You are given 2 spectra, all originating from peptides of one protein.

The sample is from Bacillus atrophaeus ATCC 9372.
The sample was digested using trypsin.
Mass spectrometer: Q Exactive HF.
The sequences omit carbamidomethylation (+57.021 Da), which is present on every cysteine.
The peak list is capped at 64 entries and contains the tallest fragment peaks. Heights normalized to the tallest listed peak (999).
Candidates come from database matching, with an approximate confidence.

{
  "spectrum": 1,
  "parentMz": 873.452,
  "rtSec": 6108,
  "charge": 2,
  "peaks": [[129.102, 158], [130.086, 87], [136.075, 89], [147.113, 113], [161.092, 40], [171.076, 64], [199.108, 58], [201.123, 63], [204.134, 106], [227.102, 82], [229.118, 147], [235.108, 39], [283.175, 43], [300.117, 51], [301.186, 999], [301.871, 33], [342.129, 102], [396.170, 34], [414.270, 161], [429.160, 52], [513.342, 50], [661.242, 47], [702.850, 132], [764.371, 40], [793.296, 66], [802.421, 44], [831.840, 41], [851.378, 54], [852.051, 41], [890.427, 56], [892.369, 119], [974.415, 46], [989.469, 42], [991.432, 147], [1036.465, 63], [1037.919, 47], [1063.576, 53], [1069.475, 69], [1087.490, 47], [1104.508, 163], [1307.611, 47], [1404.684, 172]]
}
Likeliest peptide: LDIPEDSSYNVVIPGK, very strong
Peak identities:
mz,ion
147.113,y1
204.134,y2
301.186,y3
414.270,y4
513.342,y5
1063.576,y10
1404.684,y13
702.850,y13 2+
229.118,b2
129.102,y1-H2O
130.086,y1-NH3
283.175,y3-H2O
201.123,a2
199.108,int(PE-CO)
227.102,int(PE)
342.129,int(PED)
429.160,int(PEDS)
136.075,imm Y

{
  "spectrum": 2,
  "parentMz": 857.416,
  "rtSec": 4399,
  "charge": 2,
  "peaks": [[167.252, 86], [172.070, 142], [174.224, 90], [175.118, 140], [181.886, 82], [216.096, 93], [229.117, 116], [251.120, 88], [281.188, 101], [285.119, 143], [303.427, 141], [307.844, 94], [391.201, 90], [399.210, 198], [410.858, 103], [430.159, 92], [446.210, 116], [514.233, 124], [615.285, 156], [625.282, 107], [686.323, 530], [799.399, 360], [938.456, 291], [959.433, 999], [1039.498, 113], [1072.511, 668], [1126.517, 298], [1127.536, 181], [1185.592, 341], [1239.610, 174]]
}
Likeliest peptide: VENGELLCIATDSHR, very strong
Peak identities:
mz,ion
175.118,y1
399.210,y3
514.233,y4
615.285,y5
686.323,y6
799.399,y7
959.433,y8
1072.511,y9
1185.592,y10
229.117,b2
391.201,y7-H2O 2+
625.282,b6-NH3
172.070,int(NG)

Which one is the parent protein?
Beta sliding clamp (BATR1942_18620, A0ABM5M3C4).

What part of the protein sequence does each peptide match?
VENGELLCIATDSHR (169-183), LDIPEDSSYNVVIPGK (191-206).

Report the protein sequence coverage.
Of 378 residues, they cover 31 (8%).